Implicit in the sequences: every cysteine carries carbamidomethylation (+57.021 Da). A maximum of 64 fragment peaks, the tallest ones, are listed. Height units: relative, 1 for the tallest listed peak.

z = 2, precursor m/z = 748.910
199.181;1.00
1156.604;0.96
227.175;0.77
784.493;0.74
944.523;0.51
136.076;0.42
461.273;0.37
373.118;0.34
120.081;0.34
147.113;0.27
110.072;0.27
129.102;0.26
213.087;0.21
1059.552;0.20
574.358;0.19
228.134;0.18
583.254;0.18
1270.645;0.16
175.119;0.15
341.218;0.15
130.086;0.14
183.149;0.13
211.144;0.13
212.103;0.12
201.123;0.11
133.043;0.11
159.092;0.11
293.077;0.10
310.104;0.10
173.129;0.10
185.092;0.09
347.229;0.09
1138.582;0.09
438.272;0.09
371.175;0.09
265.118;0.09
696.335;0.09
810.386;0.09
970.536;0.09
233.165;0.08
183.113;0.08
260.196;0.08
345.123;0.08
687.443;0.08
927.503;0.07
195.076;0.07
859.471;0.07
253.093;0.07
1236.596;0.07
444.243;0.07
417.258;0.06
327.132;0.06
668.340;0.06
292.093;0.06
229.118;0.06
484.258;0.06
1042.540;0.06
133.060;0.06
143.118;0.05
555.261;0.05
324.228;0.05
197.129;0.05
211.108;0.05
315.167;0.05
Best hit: ILNPDCPLINSLK
Chance of being right: 99%
Mods: only the fixed ones; Bond coverage: 11 of 12; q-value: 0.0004; Source protein: Exosome complex component RRP40 (LOC126912489, A0A2H1WJT5); Precursor neutral mass: 1495.805 Da; Stretches of unproven order: none
Fragment ions:
| m/z | ion |
|---|---|
| 129.102 | y1-H2O |
| 130.086 | y1-NH3 |
| 133.043 | Imm-C(cam) |
| 147.113 | y1 |
| 173.129 | int SL-CO |
| 183.113 | int SL-H2O |
| 183.149 | int PL-CO |
| 185.092 | int PD-CO |
| 199.181 | a2 |
| 201.123 | int SL |
| 211.144 | int PL |
| 212.103 | int NP |
| 213.087 | int PD |
| 227.175 | b2 |
| 228.134 | int LN |
| 260.196 | y2 |
| 315.167 | int INS |
| 324.228 | int PLI |
| 327.132 | int NPD |
| 341.218 | b3 |
| 347.229 | y3 |
| 371.175 | int CPL |
| 373.118 | int PDC |
| 438.272 | b4 |
| 444.243 | y4-NH3 |
| 461.273 | y4 |
| 484.258 | int CPLI |
| 574.358 | y5 |
| 583.254 | int PDCPL |
| 687.443 | y6 |
| 696.335 | int PDCPLI |
| 784.493 | y7 |
| 810.386 | b7 |
| 927.503 | y8-NH3 |
| 944.523 | y8 |
| 1059.552 | y9 |
| 1156.604 | y10 |
| 1270.645 | y11 |

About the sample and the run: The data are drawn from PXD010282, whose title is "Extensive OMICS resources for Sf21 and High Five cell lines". Species listed for the study: Spodoptera frugiperda and Trichoplusia ni. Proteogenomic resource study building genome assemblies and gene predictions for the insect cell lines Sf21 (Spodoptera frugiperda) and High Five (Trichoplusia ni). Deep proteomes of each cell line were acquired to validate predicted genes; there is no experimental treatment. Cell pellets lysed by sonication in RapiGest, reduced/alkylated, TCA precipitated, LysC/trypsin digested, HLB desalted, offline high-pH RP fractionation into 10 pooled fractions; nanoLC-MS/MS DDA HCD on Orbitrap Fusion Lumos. Recorded for this sample: strain: Sf21; material: cells; extract: tryptic peptides, high pH reversed-phase prefractionated; method: MaxQuant Andromeda peak list, HCD FTMS. Enzyme: trypsin. Peaks come from MaxQuant's processed lists, in which most multiply charged fragments are given as 1+.